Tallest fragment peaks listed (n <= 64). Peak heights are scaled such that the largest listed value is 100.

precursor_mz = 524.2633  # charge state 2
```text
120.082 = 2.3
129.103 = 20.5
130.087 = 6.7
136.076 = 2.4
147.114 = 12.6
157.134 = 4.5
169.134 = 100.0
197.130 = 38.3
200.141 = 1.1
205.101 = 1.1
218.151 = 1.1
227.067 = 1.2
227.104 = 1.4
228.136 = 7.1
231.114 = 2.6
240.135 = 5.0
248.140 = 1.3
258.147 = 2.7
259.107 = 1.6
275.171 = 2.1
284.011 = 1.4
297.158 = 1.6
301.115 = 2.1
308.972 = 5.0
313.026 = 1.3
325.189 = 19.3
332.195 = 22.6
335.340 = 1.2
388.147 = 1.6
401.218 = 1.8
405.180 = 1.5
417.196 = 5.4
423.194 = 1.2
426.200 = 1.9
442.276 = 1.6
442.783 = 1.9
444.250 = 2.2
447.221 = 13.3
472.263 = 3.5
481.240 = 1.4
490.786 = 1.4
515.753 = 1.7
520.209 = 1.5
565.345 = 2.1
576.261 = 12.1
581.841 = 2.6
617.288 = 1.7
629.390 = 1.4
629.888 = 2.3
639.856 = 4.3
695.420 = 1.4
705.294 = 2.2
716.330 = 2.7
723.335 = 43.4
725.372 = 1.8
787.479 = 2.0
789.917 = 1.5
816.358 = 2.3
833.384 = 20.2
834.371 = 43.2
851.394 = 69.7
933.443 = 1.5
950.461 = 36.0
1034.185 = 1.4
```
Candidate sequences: {"PVQFEDGQK": "99%"}
Molecular formula: C46H70N12O16 | Precursor mass error: +8.4 ppm | Neutral mass: 1046.512 Da | Residues the ladder does not order: none
Labelled peaks: F immonium 120.082, y1-H2O 129.103, y1-NH3 130.087, y1 147.114, a2 169.134, b2 197.130, internal-VQ-CO 200.141, internal-VQ 228.136, y2-NH3 258.147, y2 275.171, internal-DGQ 301.115, b3 325.189, y3 332.195, internal-QFE 405.180, y7-H2O²⁺ 417.196, y7²⁺ 426.200, y4 447.221, b4 472.263, precursor-NH3²⁺ 515.753, internal-QFED 520.209, y5 576.261, b6 716.330, y6 723.335, y7-H2O 833.384, y7-NH3 834.371, y7 851.394, y8-NH3 933.443, y8 950.461

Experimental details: The sample was obtained from Homo sapiens. The technique used to fragment the peptides was HCD.